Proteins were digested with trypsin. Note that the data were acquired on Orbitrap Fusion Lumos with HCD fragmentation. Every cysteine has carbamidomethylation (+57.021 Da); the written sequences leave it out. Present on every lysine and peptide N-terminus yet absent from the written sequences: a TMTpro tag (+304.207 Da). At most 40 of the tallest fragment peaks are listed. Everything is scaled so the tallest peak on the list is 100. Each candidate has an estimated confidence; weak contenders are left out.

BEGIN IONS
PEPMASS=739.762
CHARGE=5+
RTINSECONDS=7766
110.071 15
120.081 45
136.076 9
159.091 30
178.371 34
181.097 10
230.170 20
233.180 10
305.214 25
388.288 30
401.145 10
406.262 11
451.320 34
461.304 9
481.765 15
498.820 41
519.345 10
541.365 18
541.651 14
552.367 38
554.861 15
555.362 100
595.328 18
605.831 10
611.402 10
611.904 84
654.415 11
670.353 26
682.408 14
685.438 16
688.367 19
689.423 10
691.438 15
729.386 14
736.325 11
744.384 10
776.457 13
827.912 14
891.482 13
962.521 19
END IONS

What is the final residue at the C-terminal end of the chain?
Lysine (K)

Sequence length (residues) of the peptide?
23 amino acid residues.

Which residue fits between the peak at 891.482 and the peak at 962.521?
The peaks are 71.039 apart, matching alanine (A) with residue mass 71.037.

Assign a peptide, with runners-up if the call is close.
#1 KTSALLFS(ph)S(ph)DEEDQWNIADSHTK [98%]

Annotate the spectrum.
[(110.07, "imm H"), (120.08, "imm F"), (159.09, "imm W"), (305.21, "tag ion"), (451.32, "y1"), (481.77, "y6 2+"), (498.82, "b4 2+"), (552.37, "y2"), (555.36, "b5 2+"), (595.33, "y8 2+"), (611.90, "b6 2+"), (685.44, "b7 2+"), (688.37, "y9 2+"), (689.42, "y3"), (776.46, "y4"), (891.48, "y5"), (962.52, "y6")]

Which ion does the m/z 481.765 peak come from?
The peak at m/z 481.765 is y6 2+: the last 6 residues (ADSHTK), charge 2+.

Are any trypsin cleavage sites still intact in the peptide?
The enzyme failed to cut after K1, giving a count of 1.

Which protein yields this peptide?
WASH complex subunit 2 (Washc2, Q6PGL7), residues 606 to 628.